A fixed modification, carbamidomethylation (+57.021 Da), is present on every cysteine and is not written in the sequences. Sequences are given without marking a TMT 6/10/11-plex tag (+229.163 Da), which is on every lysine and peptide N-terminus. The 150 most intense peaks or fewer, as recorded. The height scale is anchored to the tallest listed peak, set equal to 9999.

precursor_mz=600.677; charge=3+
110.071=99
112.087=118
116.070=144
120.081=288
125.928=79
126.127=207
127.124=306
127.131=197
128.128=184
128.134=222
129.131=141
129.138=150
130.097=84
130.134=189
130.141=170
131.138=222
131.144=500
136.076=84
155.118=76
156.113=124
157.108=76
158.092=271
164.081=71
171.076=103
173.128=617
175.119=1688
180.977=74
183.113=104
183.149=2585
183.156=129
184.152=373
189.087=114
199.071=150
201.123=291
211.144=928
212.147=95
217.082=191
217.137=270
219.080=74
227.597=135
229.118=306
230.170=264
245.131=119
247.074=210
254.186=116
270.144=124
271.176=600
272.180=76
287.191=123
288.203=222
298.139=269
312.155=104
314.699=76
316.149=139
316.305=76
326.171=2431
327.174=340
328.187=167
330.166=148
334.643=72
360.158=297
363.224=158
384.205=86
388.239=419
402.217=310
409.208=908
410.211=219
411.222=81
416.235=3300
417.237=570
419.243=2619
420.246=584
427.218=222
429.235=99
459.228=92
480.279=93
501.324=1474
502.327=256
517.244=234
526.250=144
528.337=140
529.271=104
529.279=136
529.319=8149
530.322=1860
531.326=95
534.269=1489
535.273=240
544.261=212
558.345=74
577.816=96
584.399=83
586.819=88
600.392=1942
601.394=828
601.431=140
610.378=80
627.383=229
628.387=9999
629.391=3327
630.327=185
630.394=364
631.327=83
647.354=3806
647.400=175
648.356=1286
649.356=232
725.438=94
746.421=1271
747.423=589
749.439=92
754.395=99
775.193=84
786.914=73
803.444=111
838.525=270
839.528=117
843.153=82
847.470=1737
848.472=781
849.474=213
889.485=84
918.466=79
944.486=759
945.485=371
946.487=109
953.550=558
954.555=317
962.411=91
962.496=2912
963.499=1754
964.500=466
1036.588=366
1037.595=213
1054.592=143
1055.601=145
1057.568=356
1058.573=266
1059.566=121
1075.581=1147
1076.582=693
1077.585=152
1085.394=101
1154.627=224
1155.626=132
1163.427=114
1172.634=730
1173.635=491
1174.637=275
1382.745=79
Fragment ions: [(628.39, "b4"), (529.32, "b3"), (647.35, "y5"), (629.39, "b4 M+1"), (416.24, "b2"), (962.50, "y8"), (419.24, "y3"), (183.15, "internal PL-CO"), (326.17, "internal PLD"), (600.39, "a4"), (530.32, "b3 M+1"), (963.50, "y8 M+1"), (847.47, "y7"), (175.12, "y1"), (534.27, "y4"), (501.32, "a3"), (648.36, "y5 M+1"), (746.42, "y6"), (1075.58, "y9"), (211.14, "internal PL"), (601.39, "a4 M+1"), (848.47, "y7 M+1"), (944.49, "y8-H2O"), (1172.63, "y10"), (1076.58, "y9 M+1"), (173.13, "internal TV-CO"), (271.18, "y2-NH3"), (747.42, "y6 M+1"), (420.25, "y3 M+1"), (417.24, "b2 M+1"), (953.55, "b7"), (131.14, "reporter"), (1173.64, "y10 M+1"), (964.50, "y8 M+2"), (388.24, "a2"), (184.15, "internal PL-CO M+1"), (945.49, "y8-H2O M+1"), (1036.59, "b8-H2O"), (630.39, "b4 M+2"), (1057.57, "y9-H2O"), (327.17, "internal PLD M+1"), (954.56, "b7 M+1"), (402.22, "y3-NH3"), (127.12, "reporter"), (229.12, "internal LD"), (360.16, "internal LDM"), (201.12, "internal TV"), (1174.64, "y10 M+2"), (158.09, "y1-NH3"), (217.14, "internal ML-CO"), (838.53, "b6"), (298.14, "internal DTV-H2O"), (1058.57, "y9-H2O M+1"), (230.17, "cleaved tag"), (502.33, "a3 M+1"), (535.27, "y4 M+1"), (517.24, "y4-NH3"), (649.36, "y5 M+2"), (1154.63, "y10-H2O"), (427.22, "internal PLDT"), (288.20, "y2"), (128.13, "reporter"), (131.14, "reporter"), (849.47, "y7 M+2"), (1037.60, "b8-H2O M+1"), (247.07, "internal DM"), (126.13, "reporter"), (127.13, "reporter"), (217.08, "internal DT"), (130.13, "reporter"), (630.33, "y5-NH3"), (128.13, "reporter"), (130.14, "reporter"), (328.19, "internal VLD"), (1077.59, "y9 M+2"), (199.07, "internal DT-H2O"), (129.14, "reporter"), (330.17, "internal LDT"), (1055.60, "b8 M+1"), (1054.59, "b8"), (129.13, "reporter"), (316.15, "internal DTV"), (1155.63, "y10-H2O M+1"), (287.19, "b1"), (245.13, "internal ML"), (112.09, "R-NH3 immonium"), (839.53, "b6 M+1"), (189.09, "internal DT-CO"), (946.49, "y8-H2O M+2"), (183.11, "internal TV-H2O"), (312.16, "internal LDT-H2O"), (429.24, "internal LDTV"), (577.82, "y10-H2O(2+)"), (531.33, "b3 M+2"), (212.15, "internal PL M+1"), (725.44, "b5"), (459.23, "internal VLDM"), (586.82, "y10(2+)"), (631.33, "y5-NH3 M+1"), (610.38, "b4-H2O"), (272.18, "y2-NH3 M+1"), (157.11, "y1-H2O"), (219.08, "internal DM-CO")]
Best match: GELVPLDTVLDMLR - 99%
Mods: only the fixed ones | Elemental formula: C77[13C]4H139N18[15N]O24S | Protein: Adenylate kinase isoenzyme 1 (Ak1, Q9R0Y5) | Residues: 64-77 | Measured neutral mass: 1799.009 Da | Order taken from the database: none

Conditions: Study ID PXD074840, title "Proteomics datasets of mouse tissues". In terms of species, the sample is from Mus musculus. Sample conditions: strain: C57BL/6N; sex: male and female mixed in TMT set. Proteolysis: trypsin. Instrument: Orbitrap Exploris 240; fragmentation: HCD.